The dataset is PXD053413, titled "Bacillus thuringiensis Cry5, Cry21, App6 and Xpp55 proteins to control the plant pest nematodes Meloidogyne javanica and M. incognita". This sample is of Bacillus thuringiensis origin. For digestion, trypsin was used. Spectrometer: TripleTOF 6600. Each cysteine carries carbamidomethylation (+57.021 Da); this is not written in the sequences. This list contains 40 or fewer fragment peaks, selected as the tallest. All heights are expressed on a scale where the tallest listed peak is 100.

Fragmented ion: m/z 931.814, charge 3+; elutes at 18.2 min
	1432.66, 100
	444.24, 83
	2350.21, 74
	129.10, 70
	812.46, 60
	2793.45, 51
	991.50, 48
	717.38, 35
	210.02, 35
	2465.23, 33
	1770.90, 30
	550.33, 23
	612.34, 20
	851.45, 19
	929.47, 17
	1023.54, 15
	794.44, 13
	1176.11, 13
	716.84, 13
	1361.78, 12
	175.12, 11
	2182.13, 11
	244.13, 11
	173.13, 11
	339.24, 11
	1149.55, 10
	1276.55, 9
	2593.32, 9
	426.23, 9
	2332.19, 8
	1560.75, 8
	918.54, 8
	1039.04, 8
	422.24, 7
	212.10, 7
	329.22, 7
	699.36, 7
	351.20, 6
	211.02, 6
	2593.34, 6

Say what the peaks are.
175.12 -> y1 +R | 717.38 -> y5 | 929.47 -> y7 +PD | 1149.55 -> y9 +GY | 1432.66 -> y12 +PGE | 716.84 -> y12²⁺ | 1560.75 -> y13 +K | 1770.90 -> y15 +PL | 991.50 -> y17²⁺ +PN | 2182.13 -> y19 +SI | 2350.21 -> y21 +PA | 2465.23 -> y22 +D | 2593.32 -> y23 +K | 329.22 -> b3 +SLK | 444.24 -> b4 +D | 612.34 -> b6 +PA | 699.36 -> b7 +S | 812.46 -> b8 +I | 1023.54 -> b10 +PN | 1361.78 -> b13 +PLK | 851.45 -> b17²⁺ | 1039.04 -> b20²⁺ +YPD | 2332.19 -> y21-H2O | 426.23 -> b4-H2O | 794.44 -> b8-H2O | 173.13 -> a2 | 2793.45 -> precursor | 212.10 -> PN internal | 244.13 -> KD internal | 339.24 -> PLK internal | 422.24 -> IPNP internal | 550.33 -> PNPLK internal

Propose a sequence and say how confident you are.
  SLKDPASIPNPLKPGEGYPDHYNKR, very high, 99%

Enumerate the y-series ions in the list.
y1, y5, y7, y9, y12, y13, y15, y17, y19, y21, y22 and y23.

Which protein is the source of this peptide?
Neutral metalloproteinase (EC910_101150, A0A4R4BKS7), residues 471 to 495; the same sequence is also encoded elsewhere (other genes: 7).